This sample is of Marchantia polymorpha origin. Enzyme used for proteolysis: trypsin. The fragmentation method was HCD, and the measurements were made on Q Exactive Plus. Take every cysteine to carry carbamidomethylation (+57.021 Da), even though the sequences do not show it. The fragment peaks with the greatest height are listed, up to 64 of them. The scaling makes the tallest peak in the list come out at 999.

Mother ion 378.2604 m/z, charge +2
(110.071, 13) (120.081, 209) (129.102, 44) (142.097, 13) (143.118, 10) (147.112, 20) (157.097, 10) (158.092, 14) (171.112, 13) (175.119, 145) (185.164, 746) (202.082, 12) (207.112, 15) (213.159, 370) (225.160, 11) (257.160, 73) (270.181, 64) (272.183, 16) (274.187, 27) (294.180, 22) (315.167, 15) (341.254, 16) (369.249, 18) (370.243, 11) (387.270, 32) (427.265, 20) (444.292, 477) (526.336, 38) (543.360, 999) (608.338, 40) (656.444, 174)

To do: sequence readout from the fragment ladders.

In neutral form, the 2+ precursor at m/z 378.2604 has a mass of 754.506 Da.

y ions: C-terminus first, starting mass water plus a proton (19.018):
y1 175.119: +156.101 = R
y2 274.187: +99.068 = V
y3 387.270: +113.083 = L/I
y4 444.292: +57.022 = G
y5 543.360: +99.068 = V
y6 656.444: +113.084 = L/I
End of the y ladder to MH+: 99.07 = V

From the N-terminus, the b series, with one proton (1.007) as its origin:
b2 213.159: +212.152 = a gap, perhaps L/I + V
b(n) 369.249: +156.090 = a gap, perhaps R, or G + V
From the last b ion to the whole peptide (MH+ - H2O): 368.25 = residues not identified by this step

Match: VLVGIVR, calculated mass 754.507 Da. The mass differences alone cannot distinguish L from I.

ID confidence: almost certain, 99%
Ions assigned: 543.36 [y5]; 185.16 [a2]; 444.29 [y4]; 213.16 [b2]; 656.44 [y6]; 175.12 [y1]; 257.16 [y2-NH3]; 270.18 [internal LVG]; 129.10 [internal VG-CO]; 526.34 [y5-NH3]; 387.27 [y3]; 274.19 [y2]; 427.27 [y4-NH3]; 369.25 [b4]; 341.25 [a4]; 272.18 [y5^2+]; 158.09 [y1-NH3]; 171.11 [internal GI]; 370.24 [y3-NH3]; 157.10 [internal VG]; 143.12 [internal GI-CO]